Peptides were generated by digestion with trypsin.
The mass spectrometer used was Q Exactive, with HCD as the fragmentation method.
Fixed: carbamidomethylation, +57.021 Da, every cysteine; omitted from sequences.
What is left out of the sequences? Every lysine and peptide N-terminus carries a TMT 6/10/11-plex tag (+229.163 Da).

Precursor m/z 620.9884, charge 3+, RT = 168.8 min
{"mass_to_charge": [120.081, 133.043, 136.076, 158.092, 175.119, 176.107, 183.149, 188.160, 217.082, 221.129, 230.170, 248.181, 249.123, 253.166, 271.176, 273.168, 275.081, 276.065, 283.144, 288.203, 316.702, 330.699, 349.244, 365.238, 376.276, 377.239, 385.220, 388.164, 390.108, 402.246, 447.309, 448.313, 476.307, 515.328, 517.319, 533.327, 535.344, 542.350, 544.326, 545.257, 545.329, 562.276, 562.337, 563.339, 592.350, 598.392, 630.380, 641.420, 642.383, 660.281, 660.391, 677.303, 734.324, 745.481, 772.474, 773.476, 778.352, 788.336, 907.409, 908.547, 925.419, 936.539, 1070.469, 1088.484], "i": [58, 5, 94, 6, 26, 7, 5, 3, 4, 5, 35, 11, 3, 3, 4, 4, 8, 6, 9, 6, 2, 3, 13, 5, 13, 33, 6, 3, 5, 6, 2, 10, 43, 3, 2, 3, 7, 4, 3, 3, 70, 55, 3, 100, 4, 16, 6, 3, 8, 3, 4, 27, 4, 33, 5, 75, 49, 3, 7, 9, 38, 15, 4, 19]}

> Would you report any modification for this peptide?
No modification to report.

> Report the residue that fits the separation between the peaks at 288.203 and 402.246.
The peaks are 114.043 apart, matching asparagine (N) with residue mass 114.043.

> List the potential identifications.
{"FVSPLYFTDCNLR": "99%"}

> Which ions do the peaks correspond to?
b3	563.339
imm(Y)	136.076
b5	773.476
b3-H2O	545.329
imm(F)	120.081
y4	562.276
y6	778.352
b2	476.307
y7	925.419
intact tag	230.170
a5	745.481
b1	377.239
y5	677.303
y1	175.119
y8	1088.484
b6	936.539
a1	349.244
a2	448.313
a6	908.547
b4-H2O	642.383
int(CN)	275.081
a3	535.344
y7-H2O	907.409
int(DC)	276.065
y2	288.203
y3	402.246
y1-NH3	158.092
y3-NH3	385.220
imm(C(cam))	133.043
int(DCN)	390.108
int(FT-CO)	221.129
b4	660.391
y8-H2O	1070.469
int(TD)	217.082
y2-NH3	271.176
int(FT)	249.123
int(CNL)	388.164
y5-NH3	660.281

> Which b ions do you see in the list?
b1, b2, b3, b4, b5 and b6.

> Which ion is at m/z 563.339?
Ion: b3. m/z: 563.339. Corresponds to the first 3 residues (FVS), charge 1+.